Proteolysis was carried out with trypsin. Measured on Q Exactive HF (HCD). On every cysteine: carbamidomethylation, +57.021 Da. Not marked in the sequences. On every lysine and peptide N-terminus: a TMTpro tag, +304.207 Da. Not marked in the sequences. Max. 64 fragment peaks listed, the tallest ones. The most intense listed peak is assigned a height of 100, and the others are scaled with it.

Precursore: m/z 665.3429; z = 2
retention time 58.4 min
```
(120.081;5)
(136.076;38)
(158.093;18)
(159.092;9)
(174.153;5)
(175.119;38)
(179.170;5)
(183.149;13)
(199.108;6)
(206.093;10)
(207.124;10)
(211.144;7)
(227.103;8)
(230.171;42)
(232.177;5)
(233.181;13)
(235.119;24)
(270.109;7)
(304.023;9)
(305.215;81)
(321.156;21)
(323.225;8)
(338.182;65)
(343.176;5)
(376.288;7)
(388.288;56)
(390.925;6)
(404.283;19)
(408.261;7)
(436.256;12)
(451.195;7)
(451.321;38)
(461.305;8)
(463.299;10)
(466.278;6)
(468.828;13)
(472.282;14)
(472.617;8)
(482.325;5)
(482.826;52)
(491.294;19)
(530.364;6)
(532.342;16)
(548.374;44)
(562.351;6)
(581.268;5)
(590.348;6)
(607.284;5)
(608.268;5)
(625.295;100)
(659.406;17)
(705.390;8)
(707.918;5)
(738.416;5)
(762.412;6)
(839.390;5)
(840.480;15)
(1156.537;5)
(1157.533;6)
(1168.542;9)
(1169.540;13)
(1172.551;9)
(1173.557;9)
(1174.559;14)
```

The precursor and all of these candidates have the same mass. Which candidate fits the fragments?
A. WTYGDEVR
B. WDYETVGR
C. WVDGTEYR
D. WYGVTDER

C fits best.

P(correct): 0.99
Peak identities: 136.076 [Imm-Y], 158.093 [y1-17], 159.092 [Imm-W], 175.119 [y1], 305.215 [cleaved tag], 321.156 [y2-17], 338.182 [y2], 463.299 [a1], 491.294 [b1], 607.284 [y5-18], 608.268 [y5-17], 625.295 [y5], 705.390 [b3], 762.412 [b4], 839.390 [y7]